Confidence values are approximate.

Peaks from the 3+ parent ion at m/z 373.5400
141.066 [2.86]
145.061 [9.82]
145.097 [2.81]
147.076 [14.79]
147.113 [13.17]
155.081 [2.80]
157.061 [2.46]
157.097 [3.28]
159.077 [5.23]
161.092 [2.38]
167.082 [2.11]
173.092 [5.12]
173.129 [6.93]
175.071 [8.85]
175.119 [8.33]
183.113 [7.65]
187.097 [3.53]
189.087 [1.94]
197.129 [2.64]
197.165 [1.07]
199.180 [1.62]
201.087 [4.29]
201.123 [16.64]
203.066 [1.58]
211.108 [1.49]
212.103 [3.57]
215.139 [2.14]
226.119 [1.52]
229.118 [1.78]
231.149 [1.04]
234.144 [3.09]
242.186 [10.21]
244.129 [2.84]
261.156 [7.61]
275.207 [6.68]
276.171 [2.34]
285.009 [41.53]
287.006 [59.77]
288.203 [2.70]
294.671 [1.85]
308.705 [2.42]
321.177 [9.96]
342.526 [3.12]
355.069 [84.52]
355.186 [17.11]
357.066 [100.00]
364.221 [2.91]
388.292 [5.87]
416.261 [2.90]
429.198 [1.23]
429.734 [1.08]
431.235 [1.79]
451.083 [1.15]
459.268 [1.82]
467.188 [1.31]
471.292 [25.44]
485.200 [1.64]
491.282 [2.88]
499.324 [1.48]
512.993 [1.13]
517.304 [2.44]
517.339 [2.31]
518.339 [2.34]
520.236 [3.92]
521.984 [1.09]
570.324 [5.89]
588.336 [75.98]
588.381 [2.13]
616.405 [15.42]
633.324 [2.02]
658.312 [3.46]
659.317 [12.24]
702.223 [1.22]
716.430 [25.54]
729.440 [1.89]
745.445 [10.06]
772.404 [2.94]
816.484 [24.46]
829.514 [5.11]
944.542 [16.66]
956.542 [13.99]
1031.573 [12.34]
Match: SSDIKPGLSSK
Conf.: firm
Mods: none
Calculated mass: 1117.5979 Da
Explained intensity: 25%
Cleavages seen: 9 of 10
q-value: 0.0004
Protein match: FMR1-interacting protein NUFIP2 (Nufip2, Q5F2E7)
Protein positions: 303-313
Measured neutral mass: 1117.598 Da
Fragment ions:
* 147.08 = a2
* 147.11 = y1
* 157.06 = b2-18
* 161.09 = y3^2
* 175.07 = b2
* 234.14 = y2
* 294.67 = y6^2
* 321.18 = y3
* 491.28 = y5
* 570.32 = y6-18
* 588.34 = y6
* 716.43 = y7
* 829.51 = y8
* 944.54 = y9
* 1031.57 = y10

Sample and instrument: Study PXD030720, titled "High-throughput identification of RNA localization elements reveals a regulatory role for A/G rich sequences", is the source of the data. The sample under study is from Mus musculus. Recorded for this sample: material: RNA pull-down eluate from differentiated neuronal cell lysate; extract: desthiobiotinylated RNA affinity purification. The peptides come from proteins digested with trypsin. Instrument = Q Exactive HF. These are deconvoluted peaks, so an ion of higher charge, the precursor included, can appear at its 1+ m/z.